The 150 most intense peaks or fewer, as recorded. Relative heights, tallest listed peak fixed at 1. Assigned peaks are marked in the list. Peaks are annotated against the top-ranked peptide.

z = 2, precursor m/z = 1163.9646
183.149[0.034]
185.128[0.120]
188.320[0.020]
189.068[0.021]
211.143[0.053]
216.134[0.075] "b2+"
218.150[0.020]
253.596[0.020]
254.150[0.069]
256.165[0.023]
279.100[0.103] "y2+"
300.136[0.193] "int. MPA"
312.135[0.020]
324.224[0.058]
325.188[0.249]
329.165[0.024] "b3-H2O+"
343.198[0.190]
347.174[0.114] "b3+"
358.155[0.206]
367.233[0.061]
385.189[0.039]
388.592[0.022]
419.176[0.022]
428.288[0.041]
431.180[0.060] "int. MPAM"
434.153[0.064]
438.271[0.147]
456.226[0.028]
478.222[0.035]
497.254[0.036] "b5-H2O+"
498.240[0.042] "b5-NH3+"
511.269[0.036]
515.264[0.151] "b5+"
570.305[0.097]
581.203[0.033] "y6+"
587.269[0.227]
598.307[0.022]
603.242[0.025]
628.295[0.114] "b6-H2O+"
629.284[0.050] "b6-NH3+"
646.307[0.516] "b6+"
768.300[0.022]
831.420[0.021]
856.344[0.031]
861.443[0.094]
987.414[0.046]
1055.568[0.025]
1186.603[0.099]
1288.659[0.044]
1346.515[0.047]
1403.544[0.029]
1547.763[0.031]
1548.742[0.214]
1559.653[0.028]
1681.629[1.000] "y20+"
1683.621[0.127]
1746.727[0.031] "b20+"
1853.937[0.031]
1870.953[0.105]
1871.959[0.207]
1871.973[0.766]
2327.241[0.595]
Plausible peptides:
#1 SKMPAMPPGGGGMGGGMGGMGGMGME (low)
Neutral mass: 2325.915 Da

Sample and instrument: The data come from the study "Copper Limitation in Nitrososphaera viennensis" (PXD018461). The sample is from Nitrososphaera viennensis EN76. Biomass filtered, bead-beating lysis, TRIzol protein extraction, methanol/acetone wash, in-solution Lys-C/trypsin digestion, desalting; 0.5 µg peptides on EASY-Spray C18, label-free DDA HCD on Q Exactive Plus. Sample details: strain: EN76; material: cells; treatment: copper limitation (TETA chelator); time: 13 days; extract: TRIzol protein extract. The protease used was trypsin. Measurements were performed with Q Exactive Plus as the instrument. Processing: isotope clusters collapsed and converted to charge 1; other peaks left as measured.